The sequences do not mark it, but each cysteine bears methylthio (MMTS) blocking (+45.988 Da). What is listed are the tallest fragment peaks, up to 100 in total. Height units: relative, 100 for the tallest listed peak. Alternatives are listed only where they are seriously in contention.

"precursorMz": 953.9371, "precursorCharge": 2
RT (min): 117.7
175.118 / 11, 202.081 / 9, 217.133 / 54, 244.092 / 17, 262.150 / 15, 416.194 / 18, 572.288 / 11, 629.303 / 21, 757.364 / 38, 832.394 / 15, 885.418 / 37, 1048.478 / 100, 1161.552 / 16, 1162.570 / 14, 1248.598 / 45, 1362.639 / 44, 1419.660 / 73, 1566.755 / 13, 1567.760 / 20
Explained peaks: {"y1": 175.118, "internal NS": 202.081, "b2": 244.092, "y2": 262.150, "internal NPFG": 416.194, "y5": 629.303, "y6": 757.364, "y14^2+": 832.394, "y7": 885.418, "y8": 1048.478, "y10": 1248.598, "y11": 1362.639, "y12": 1419.660}
Suggested sequence: ENPFGNSIYQQGFYSR (99%)
Modifications: none
Formula: C86H119N23O27
Monoisotopic mass: 1905.8646 Da
Share of listed intensity explained: 78%
Taxon: Saccharomyces cerevisiae
Measured neutral mass: 1905.860 Da
Order taken from the database: E1-N2, P3-F4, S7-I8, G12-Y14

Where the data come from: Species sampled: Saccharomyces cerevisiae. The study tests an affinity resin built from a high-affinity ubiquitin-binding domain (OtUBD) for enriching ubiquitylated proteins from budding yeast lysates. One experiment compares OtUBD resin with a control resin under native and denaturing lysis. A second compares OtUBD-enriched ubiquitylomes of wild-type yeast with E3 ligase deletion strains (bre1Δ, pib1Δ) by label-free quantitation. Experimental condition: material: whole cell lysate, affinity pulldown eluate; medium: YPD; time: mid-exponential phase. The peptides result from digestion with trypsin. MS used: Q Exactive.